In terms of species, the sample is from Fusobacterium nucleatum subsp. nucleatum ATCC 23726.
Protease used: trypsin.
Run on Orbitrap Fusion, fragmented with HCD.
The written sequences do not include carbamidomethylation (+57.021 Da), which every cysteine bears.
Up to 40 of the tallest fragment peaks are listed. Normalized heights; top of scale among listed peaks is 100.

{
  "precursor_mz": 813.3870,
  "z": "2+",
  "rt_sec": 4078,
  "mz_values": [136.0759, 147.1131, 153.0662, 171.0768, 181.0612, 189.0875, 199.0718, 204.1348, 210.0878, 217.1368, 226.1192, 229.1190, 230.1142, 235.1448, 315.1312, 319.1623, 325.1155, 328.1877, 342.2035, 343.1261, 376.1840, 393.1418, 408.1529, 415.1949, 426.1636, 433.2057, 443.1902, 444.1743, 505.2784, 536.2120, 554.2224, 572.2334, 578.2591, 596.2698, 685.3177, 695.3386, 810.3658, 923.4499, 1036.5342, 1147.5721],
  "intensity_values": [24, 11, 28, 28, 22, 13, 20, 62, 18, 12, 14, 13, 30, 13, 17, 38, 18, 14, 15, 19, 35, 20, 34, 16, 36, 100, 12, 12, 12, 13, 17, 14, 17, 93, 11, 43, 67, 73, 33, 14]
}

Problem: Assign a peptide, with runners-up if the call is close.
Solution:
  ESGSTQIIDVYGGN[Deamidated]GK [0.98]

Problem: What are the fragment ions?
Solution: 136.0759 -> imm. Y | 147.1131 -> y1 | 189.0875 -> a2 | 199.0718 -> b2-18 | 204.1348 -> y2 | 229.1190 -> ID internal | 230.1142 -> TQ internal | 319.1623 -> y3 | 328.1877 -> IDV internal | 342.2035 -> IID internal | 343.1261 -> b4-18 | 376.1840 -> y4 | 393.1418 -> YGGN[Deamidated] internal | 433.2057 -> y5 | 444.1743 -> b5-18 | 572.2334 -> b6-18 | 596.2698 -> y6 | 685.3177 -> b7-18 | 695.3386 -> y7 | 810.3658 -> y8 | 923.4499 -> y9 | 1036.5342 -> y10 | 1147.5721 -> y11-17

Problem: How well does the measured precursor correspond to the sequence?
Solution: Theory gives m/z 813.3863; the error is then +0.9 ppm.

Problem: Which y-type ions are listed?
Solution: y1, y2, y3, y4, y5, y6, y7, y8, y9 and y10.